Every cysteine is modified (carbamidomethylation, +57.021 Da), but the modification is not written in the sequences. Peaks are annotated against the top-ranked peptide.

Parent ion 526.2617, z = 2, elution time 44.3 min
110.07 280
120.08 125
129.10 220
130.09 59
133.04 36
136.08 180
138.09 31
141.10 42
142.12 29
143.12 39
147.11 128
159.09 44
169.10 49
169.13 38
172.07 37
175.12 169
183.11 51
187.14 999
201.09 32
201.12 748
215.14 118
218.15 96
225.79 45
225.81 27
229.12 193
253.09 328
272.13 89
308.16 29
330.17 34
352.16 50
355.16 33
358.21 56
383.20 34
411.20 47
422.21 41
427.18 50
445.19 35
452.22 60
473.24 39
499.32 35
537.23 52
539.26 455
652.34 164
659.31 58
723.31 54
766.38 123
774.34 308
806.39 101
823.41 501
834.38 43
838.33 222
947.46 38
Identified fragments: imm Y (136.08), int GN (172.07), y1 (175.12), a2 (201.12), b2 (229.12), y2-NH3 (272.13), y3 (452.22), y4 (539.26), y5 (652.34), y6 (766.38), y7-NH3 (806.39), y7 (823.41)
Top candidate: DLGNISYNR
How sure: very high
Calculated monoisotopic mass: 1050.5094 Da
Share of listed intensity explained: 41%
Bond coverage: 6 of 8
From protein: Histidine--tRNA ligase, cytoplasmic (LOC101251038, A0A3Q7EPE9)
Residues: 263-271
Protein's organism: Solanum lycopersicum
Measured neutral mass: 1050.509 Da
Order not shown by the fragments: D1-L2, Y7-N8
Likely co-fragmented peptide: TIDWDGM(ox)AK/2 at m/z 526.74, with y1 (147.11), b2 (215.14), y2 (218.15), b3 (330.17), y4 (422.21), y5 (537.23), y6 (723.31)

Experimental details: Species sampled: Solanum lycopersicum. Protein digestion was performed with trypsin. Measurements were performed with Q Exactive as the instrument.